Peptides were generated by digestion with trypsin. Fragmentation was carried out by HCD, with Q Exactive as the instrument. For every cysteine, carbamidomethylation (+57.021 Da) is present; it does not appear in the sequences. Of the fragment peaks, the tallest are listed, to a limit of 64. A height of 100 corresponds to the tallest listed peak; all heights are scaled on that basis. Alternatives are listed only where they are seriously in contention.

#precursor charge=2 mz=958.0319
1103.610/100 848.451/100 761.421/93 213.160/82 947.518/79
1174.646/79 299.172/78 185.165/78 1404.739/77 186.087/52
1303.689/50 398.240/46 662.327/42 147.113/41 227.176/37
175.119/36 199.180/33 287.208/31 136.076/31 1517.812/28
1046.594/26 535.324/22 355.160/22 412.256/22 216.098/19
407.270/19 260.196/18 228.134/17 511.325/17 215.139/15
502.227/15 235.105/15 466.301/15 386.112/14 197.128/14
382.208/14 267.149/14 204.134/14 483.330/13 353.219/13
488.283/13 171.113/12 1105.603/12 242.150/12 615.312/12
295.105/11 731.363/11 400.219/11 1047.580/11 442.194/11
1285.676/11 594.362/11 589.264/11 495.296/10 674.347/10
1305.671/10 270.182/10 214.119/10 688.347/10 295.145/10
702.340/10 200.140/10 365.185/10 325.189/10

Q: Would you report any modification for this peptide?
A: Negative.

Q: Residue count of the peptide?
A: A total of 18 residues.

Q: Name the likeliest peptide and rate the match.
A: VLGQLTEAGVVSPEQFIK, probability 99%

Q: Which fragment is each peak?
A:
147.113  y1
260.196  y2
407.270  y3
535.324  y4
761.421  y6
848.451  y7
947.518  y8
1046.594  y9
1103.610  y10
1174.646  y11
1303.689  y12
1404.739  y13
1517.812  y14
213.160  b2
270.182  b3
398.240  b4
511.325  b5
1285.676  y12-H2O
594.362  b6-H2O
185.165  a2
483.330  a5
171.113  int. LG
186.087  int. GQ
197.128  int. LT-H2O
215.139  int. LT
228.134  int. AGV
242.150  int. QL
299.172  int. LGQ
355.160  int. PEQ
400.219  int. GQLT
412.256  int. LGQL
442.194  int. SPEQ
502.227  int. PEQF
615.312  int. PEQFI

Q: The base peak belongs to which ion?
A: That's y10 at m/z 1103.610, in other words the last 10 residues (GVVSPEQFIK), charge 1+.